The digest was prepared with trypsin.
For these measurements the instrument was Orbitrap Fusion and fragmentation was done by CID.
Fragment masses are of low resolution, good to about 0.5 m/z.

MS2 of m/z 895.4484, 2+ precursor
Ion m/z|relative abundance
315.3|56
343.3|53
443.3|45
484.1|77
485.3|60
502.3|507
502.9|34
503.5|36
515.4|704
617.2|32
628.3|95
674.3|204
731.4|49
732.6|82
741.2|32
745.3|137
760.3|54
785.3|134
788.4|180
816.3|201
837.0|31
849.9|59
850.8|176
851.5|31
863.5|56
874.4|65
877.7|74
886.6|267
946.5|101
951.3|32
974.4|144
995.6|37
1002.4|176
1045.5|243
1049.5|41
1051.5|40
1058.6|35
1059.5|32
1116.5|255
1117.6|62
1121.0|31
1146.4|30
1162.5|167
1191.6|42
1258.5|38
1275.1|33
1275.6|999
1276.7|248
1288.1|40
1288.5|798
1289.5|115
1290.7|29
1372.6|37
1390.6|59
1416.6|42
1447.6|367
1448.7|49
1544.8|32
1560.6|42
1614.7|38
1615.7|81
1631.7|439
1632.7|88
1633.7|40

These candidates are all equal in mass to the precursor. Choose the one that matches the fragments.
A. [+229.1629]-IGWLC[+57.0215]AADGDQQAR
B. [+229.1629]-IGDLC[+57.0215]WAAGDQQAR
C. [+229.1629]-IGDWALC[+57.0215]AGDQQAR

Answer: B
A count of matched b and y ions gives 11 for A, 21 for B and 15 for C.

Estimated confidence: confident
Peak assignments: y11 (1275.6); b10 (1288.5); b3 (515.4); y4 (502.3); y13 (1447.6); precursor-18^2+ (886.6); b8 (1116.5); y11 isotope (1276.7); b7 (1045.5); y6 (674.3); y8 (816.3); b5 (788.4); y9 (1002.4); y10 (1162.5); b6 (974.4); y7 (745.3); b10 isotope (1289.5); a6 (946.5); b4 (628.3); b13 (1615.7); y4-18 (484.1); b8 isotope (1117.6); y12 (1390.6); a1 (315.3); a5 (760.3); b1 (343.3); y13 isotope (1448.7); b11 (1416.6); y11-17 (1258.5); y12-18 (1372.6); b12 (1544.8); y5 (617.2)